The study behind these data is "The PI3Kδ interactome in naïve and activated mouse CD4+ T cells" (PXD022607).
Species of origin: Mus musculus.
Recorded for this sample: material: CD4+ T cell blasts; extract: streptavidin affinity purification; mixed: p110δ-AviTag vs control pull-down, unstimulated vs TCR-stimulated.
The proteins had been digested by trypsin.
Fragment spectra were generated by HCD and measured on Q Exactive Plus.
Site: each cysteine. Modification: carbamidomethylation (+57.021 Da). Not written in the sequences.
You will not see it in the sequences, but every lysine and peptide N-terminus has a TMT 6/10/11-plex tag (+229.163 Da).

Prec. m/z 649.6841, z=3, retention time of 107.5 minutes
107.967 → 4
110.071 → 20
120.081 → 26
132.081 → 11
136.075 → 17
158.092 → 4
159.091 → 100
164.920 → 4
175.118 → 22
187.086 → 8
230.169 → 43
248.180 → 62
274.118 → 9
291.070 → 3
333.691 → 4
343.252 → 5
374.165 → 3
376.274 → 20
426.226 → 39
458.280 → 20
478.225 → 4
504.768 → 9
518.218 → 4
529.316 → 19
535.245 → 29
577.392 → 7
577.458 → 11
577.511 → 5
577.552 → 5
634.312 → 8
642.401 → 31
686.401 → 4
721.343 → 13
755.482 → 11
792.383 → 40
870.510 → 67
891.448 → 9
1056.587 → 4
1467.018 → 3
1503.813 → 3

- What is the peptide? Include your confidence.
  IDALLDWVASVGSSER
Reliability: 99%
Close rivals: -

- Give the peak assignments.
  175.118 = y1 +R | 478.225 = y4 +SSE | 535.245 = y5 +G | 634.312 = y6 +V | 721.343 = y7 +S | 792.383 = y8 +A | 891.448 = y9 +V | 343.252 = b1 +I | 458.280 = b2 +D | 529.316 = b3 +A | 642.401 = b4 +L | 755.482 = b5 +L | 870.510 = b6 +D | 1056.587 = b7 +W | 158.092 = y1-NH3 | 374.165 = y3-NH3 | 518.218 = y5-NH3 | 159.091 = imm. W | 230.169 = tag ion